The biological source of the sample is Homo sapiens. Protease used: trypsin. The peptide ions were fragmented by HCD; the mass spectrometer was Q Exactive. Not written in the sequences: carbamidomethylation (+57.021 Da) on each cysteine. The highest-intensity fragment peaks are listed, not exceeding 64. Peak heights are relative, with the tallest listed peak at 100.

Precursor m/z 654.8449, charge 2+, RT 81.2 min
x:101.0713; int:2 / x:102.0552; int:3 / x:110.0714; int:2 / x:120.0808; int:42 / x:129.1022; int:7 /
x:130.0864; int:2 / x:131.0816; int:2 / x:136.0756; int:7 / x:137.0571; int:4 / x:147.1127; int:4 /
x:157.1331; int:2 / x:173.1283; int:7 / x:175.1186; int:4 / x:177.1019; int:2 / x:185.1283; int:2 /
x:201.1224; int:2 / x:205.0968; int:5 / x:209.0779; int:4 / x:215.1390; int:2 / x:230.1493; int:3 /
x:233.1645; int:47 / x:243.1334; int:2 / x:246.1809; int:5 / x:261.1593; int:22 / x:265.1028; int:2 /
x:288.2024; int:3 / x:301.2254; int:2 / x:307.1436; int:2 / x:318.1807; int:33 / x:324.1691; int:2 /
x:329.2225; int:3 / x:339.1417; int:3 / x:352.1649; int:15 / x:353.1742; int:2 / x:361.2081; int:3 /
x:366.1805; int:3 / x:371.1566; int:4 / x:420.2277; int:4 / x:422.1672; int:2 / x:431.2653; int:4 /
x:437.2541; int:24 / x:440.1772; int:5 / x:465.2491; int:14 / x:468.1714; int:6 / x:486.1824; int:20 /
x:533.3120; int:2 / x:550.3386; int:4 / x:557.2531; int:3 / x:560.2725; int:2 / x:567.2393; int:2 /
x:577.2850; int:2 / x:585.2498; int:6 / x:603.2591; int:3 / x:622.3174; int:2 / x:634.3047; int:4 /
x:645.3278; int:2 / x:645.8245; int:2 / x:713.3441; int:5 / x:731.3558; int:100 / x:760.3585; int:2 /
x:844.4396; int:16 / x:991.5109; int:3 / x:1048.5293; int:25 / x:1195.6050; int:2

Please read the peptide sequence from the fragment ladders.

Given a precursor m/z of 654.8449 and a charge of 2+, the neutral mass equals 1307.675 Da.

y ladder, read from the C-terminal end, beginning with water plus a proton (19.018):
y1 147.1127: +128.0949 = K
y2 246.1809: +99.0682 = V
y3 361.2081: +115.0272 = D
y5 577.2850: +216.0769 = possibly D + T, or E + S (order not shown)
y6 634.3047: +57.0197 = G
y7 731.3558: +97.0511 = P
y8 844.4396: +113.0838 = L/I
y9 991.5109: +147.0713 = F
y10 1048.5293: +57.0184 = G
y11 1195.6050: +147.0757 = F
How far from the last y ion to MH+? 113.08 = L/I

b fragments, read from the N-terminus, starting with one proton (1.007):
b2 261.1593: +260.1520 = possibly F + L/I (order not shown)
b3 318.1807: +57.0214 = G
b4 465.2491: +147.0684 = F

Combined: LFGFLPG[gap 216.0769]DVK. These steps give only the mass of each gap. Read L as L or I.

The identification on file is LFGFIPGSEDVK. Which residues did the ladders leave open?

216.0769 Da is SE, whose residues add up to 216.075.
The whole peptide comes to 1307.676 Da, against 1307.675 measured.

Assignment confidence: near certain, 99%
Marked peaks:
- imm. E, 102.0552
- imm. F, 120.0808
- y1-H2O, 129.1022
- y1-NH3, 130.0864
- y1, 147.1127
- internal FG-CO, 177.1019
- internal FG, 205.0968
- a2, 233.1645
- y2, 246.1809
- b2, 261.1593
- b3, 318.1807
- internal FGF, 352.1649
- y3, 361.2081
- y7++, 366.1805
- internal PGSE, 371.1566
- a4, 437.2541
- b4, 465.2491
- internal PGSED, 486.1824
- y5, 577.2850
- internal PGSEDV, 585.2498
- y6, 634.3047
- y7-H2O, 713.3441
- y7, 731.3558
- y8, 844.4396
- y9, 991.5109
- y10, 1048.5293
- y11, 1195.6050